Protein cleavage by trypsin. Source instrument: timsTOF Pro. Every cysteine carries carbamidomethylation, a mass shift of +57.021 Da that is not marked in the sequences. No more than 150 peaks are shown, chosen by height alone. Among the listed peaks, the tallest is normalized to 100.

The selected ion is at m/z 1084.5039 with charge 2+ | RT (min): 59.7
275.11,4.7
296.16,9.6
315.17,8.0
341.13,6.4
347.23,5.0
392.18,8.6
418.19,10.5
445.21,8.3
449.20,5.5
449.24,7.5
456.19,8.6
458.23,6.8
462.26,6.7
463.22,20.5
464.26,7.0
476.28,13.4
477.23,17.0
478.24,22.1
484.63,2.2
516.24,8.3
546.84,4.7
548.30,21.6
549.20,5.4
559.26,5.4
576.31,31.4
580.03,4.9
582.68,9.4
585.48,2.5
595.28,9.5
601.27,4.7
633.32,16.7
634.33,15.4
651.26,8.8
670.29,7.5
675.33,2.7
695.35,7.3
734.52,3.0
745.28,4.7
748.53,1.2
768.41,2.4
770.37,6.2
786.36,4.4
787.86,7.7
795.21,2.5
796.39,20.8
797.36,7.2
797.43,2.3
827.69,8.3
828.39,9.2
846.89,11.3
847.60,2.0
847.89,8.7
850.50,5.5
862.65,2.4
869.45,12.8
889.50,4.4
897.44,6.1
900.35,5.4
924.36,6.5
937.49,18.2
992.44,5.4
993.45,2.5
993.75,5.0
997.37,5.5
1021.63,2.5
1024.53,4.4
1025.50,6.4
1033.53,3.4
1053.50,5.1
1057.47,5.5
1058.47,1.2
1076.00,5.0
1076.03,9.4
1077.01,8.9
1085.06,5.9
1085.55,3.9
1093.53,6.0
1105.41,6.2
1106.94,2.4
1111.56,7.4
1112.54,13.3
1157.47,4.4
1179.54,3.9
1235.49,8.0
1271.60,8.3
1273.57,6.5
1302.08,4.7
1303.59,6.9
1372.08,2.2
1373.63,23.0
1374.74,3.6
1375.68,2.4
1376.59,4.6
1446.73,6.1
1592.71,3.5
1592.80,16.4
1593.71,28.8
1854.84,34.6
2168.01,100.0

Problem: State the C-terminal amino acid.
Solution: K = lysine.

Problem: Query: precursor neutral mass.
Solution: It is 2166.993 Da, since (m/z − 1.00728) × 2 gives that value.

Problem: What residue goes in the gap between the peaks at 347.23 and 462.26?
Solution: Gap of 115.03 observed, consistent with residue mass 115.03 for aspartate (D).

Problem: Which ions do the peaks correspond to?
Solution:
  347.23 y3 +SLK
  462.26 y4 +D
  937.49 y9
  1024.53 y10 +S
  1111.56 y11 +S
  1271.60 y12 +C
  1592.71 y15 +GYT
  1854.84 y17 +YV
  992.44 y18^2 +E
  477.23 b4
  576.31 b5 +V
  633.32 b6 +G
  796.39 b7 +Y
  897.44 b8 +T
  1057.47 b9 +C
  1093.53 y11-H2O
  787.86 y15-H2O^2
  296.16 b3-H2O
  449.24 a4
  869.45 a8
  1076.00 parent-NH3^2
  2168.01 parent
  1058.47 b9 M+1

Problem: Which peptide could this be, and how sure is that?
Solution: ALEYVGYTCSSSTSTVDSLK (0.99)

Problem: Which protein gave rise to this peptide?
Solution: Immunoglobulin heavy variable 7-1 (A0A674EII6, Salmo trutta), residues 44 to 63.

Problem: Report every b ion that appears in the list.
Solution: b4, b5, b6, b7, b8 and b9.

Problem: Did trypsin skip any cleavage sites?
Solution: Zero missed sites.